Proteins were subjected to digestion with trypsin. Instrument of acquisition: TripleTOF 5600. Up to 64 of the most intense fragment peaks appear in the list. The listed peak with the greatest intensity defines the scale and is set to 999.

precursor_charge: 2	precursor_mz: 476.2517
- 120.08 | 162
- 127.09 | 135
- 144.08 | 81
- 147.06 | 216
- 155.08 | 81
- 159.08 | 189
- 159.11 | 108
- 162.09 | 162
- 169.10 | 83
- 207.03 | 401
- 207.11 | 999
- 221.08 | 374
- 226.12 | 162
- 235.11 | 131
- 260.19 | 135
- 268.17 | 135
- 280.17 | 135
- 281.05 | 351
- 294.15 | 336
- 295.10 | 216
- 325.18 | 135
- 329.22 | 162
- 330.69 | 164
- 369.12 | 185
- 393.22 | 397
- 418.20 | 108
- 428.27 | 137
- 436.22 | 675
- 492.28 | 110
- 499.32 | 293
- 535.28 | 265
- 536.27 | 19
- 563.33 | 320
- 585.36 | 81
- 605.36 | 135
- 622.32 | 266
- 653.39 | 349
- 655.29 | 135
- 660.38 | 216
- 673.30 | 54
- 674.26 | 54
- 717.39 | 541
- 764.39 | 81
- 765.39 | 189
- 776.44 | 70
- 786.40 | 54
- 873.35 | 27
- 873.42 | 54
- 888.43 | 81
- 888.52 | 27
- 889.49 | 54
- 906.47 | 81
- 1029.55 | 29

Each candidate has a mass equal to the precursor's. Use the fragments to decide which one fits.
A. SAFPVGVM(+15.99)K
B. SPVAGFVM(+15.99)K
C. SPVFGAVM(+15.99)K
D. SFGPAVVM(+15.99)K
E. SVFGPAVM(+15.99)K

The answer is SFGPAVVM(+15.99)K, option D.

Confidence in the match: 0.99
Peak labels:
| m/z | ion |
|---|---|
| 294.15 | y2 |
| 393.22 | y3 |
| 492.28 | y4 |
| 563.33 | y5 |
| 660.38 | y6 |
| 330.69 | y6^2+ |
| 717.39 | y7 |
| 235.11 | b2 |
| 329.22 | y3-CH4SO |
| 207.11 | a2 |
| 268.17 | int(PAV) |
| 120.08 | F immonium |